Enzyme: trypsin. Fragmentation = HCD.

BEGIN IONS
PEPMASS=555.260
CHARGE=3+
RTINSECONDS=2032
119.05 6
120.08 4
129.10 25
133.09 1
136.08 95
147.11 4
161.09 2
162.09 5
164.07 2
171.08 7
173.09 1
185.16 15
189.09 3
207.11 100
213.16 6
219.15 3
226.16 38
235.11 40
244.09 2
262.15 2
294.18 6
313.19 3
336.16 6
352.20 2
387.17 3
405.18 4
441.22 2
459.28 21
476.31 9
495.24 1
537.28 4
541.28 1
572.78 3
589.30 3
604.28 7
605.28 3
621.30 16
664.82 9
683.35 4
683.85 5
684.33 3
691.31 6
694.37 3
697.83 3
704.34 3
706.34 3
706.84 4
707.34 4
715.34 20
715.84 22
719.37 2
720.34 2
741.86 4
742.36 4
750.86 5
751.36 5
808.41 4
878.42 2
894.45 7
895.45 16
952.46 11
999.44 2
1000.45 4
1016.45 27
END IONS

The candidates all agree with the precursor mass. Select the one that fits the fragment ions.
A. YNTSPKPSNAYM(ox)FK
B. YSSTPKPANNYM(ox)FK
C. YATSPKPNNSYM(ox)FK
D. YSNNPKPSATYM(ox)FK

The answer is C. Per candidate, the matched b and y ions number 6 for A, 7 for B, 13 for C and 7 for D.

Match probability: 0.90
Annotation: 147.11: y1; 294.18: y2; 441.22: y3; 604.28: y4; 691.31: y5; 1016.45: y8; 572.78: y9^2+; 621.30: y10^2+; 664.82: y11^2+; 715.34: y12^2+; 750.86: y13^2+; 235.11: b2; 336.16: b3; 129.10: y1-H2O; 952.46: y8-CH4SO; 589.30: y10-CH4SO^2+; 683.35: y12-CH4SO^2+; 706.34: y12-H2O^2+; 706.84: y12-NH3^2+; 741.86: y13-H2O^2+; 405.18: b4-H2O; 207.11: a2; 161.09: internal TS-CO; 171.08: internal TS-H2O; 173.09: internal AT; 189.09: internal TS; 226.16: internal PK; 313.19: internal SPK; 120.08: immonium F; 136.08: immonium Y; 683.85: y12-CH4SO^2+ iso1; 707.34: y12-NH3^2+ iso1; 715.84: y12^2+ iso1; 742.36: y13-H2O^2+ iso1; 751.36: y13^2+ iso1